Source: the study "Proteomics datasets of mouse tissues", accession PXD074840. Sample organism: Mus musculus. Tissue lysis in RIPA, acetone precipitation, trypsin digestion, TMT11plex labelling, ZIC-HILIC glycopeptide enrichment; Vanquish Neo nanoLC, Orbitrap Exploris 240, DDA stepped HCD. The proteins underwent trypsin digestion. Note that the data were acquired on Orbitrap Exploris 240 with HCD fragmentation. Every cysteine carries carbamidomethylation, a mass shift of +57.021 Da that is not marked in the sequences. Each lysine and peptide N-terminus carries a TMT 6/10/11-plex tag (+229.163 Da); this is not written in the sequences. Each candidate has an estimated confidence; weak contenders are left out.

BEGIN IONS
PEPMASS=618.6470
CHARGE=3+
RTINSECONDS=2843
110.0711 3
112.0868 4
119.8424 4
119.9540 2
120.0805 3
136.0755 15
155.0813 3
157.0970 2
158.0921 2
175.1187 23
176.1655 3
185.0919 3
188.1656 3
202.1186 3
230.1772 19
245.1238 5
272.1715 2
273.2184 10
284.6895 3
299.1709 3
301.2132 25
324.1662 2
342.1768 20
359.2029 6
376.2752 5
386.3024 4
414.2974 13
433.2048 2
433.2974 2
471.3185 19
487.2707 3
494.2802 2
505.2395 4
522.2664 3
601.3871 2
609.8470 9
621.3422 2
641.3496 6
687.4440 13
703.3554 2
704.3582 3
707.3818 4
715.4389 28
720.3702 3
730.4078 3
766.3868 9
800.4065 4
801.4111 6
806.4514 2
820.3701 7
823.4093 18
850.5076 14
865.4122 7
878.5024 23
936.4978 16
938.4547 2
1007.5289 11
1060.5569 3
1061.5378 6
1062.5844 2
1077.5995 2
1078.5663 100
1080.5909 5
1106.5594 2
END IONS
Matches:
1. EQMSDVEVGTFVQR (90%)
Elemental formula: C76[13C]4H129N20[15N]O27S
Calculated mass: 1852.9192 Da
Matched intensity: 9%
Taxon: Mus musculus
Precursor neutral mass: 1852.919 Da
Residues whose order the peaks leave open: E1-Q2, M3-D5, V6-E7, G9-Q13
Peak labels:
| m/z | ion |
|---|---|
| 175.12 | y(1) |
| 707.38 | y(6) |
| 806.45 | y(7) |
| 487.27 | b(2) |
| 820.37 | b(5) |
| 158.09 | y(1)-NH3 |
| 112.09 | imm R-NH3 |
| 120.08 | imm F |
Probably mixed in: ALGPFYPSR/2 at m/z 618.85, with y(3) 359.20, y(4) 522.27, y(6) 766.39, y(7) 823.41, b(6) 878.50, y(8) 936.50, b(8) 1062.58